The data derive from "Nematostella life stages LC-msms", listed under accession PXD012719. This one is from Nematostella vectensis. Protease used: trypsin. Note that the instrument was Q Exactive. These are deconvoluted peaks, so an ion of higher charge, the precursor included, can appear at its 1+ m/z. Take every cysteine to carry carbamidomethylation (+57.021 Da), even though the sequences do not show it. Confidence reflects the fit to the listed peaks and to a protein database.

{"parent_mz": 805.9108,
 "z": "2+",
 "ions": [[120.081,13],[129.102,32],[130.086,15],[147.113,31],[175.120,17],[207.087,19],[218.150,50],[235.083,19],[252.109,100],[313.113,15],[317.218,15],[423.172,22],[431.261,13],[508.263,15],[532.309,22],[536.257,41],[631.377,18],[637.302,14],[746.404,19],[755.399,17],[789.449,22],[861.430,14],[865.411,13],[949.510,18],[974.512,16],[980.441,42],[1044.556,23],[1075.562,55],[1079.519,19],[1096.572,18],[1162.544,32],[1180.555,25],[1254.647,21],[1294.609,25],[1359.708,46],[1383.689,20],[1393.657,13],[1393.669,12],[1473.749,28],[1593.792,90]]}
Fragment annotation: 147.11 (y1 +K), 218.15 (y2 +A), 317.22 (y3 +V), 431.26 (y4 +N), 532.31 (y5 +T), 631.38 (y6 +V), 746.40 (y7 +D), 861.43 (y8 +D), 974.51 (y9 +L), 1075.56 (y10 +T), 1359.71 (y13 +GNI), 1473.75 (y14 +N), 252.11 (b2 +HN), 423.17 (b4 +GN), 536.26 (b5 +I), 637.30 (b6 +T), 865.41 (b8 +LD), 980.44 (b9 +D), 1079.52 (b10 +V), 1180.56 (b11 +T), 1294.61 (b12 +N), 1393.67 (b13 +V), 129.10 (y1-H2O), 130.09 (y1-NH3), 235.08 (b2-NH3), 1162.54 (b11-H2O), 508.26 (a5)
Likeliest peptide: HNGNITLDDVTNVAK (confidence 0.99)
Molecular formula: C67H111N21O25
Theoretical neutral mass: 1609.8060 Da
Share of listed intensity explained: 71%
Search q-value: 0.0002
Precursor neutral mass: 1609.807 Da